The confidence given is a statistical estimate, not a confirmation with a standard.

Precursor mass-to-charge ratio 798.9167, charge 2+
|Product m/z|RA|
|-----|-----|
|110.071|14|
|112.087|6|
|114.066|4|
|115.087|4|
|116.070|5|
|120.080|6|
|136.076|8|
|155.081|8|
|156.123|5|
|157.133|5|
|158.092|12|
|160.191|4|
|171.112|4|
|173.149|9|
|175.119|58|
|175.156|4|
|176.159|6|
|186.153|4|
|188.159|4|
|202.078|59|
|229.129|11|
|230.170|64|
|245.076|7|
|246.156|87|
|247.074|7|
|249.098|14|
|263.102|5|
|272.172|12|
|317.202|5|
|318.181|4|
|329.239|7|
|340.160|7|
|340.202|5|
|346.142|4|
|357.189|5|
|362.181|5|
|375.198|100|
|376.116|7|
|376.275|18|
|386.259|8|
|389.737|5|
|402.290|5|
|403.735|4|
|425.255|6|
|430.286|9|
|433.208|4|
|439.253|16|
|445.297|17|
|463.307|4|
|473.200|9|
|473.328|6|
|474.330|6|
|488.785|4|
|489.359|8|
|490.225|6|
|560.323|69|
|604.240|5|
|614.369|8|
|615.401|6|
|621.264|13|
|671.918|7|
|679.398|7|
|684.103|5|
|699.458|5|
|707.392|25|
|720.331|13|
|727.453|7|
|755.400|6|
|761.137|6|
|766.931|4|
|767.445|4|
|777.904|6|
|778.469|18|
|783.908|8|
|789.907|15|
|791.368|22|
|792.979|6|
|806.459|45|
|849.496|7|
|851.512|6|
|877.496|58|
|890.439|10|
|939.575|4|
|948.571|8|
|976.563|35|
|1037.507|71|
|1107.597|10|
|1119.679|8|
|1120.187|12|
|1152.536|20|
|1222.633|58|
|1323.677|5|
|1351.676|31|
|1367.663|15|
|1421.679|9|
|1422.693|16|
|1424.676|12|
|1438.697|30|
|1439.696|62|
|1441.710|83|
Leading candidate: SK(+229.16)DFVAVMDEAR 0.99
Elemental formula: C66[13C]4H114N17[15N]O22S
Monoisotopic mass: 1595.8180 Da
Error: +0.5 ppm
Intensity explained: 62%
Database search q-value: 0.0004
Residues whose order the peaks leave open: none
Assigned peaks:
y1 175.12
y2 246.16
y3 375.20
y4 490.23
y5 621.26
y6 720.33
y7 791.37
y8 890.44
y9 1037.51
y10 1152.54
y11(2+) 755.40
b2 445.30
b3 560.32
b4 707.39
b5 806.46
b6 877.50
b6(2+) 439.25
b7 976.56
b7(2+) 488.79
b8 1107.60
b9 1222.63
b10 1351.68
y1-NH3 158.09
y2-NH3 229.13
y3-H2O 357.19
y4-NH3 473.20
y5-NH3 604.24
a4 679.40
a5 778.47
a6 849.50
a7 948.57
a10 1323.68
precursor-H2O(2+) 789.91
VA internal 171.11
DE internal 245.08
MD internal 247.07
DF internal 263.10
FVA internal 318.18
VMD internal 346.14
MDE internal 376.12
DFVA internal 433.21
imm(R-NH3) 112.09
imm(F) 120.08
whole tag 230.17

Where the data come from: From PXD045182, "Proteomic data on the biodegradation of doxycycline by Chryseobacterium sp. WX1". The origin of the sample is Chryseobacterium sp. P567. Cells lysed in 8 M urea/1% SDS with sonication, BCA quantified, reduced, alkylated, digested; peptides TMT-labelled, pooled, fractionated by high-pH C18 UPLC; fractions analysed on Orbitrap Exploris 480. Conditions of this sample: strain: WX1; material: cells; time: 24 h; medium: doxycycline degradation medium. Digestion: trypsin. Which instrument and fragmentation? Orbitrap Exploris 480 and HCD.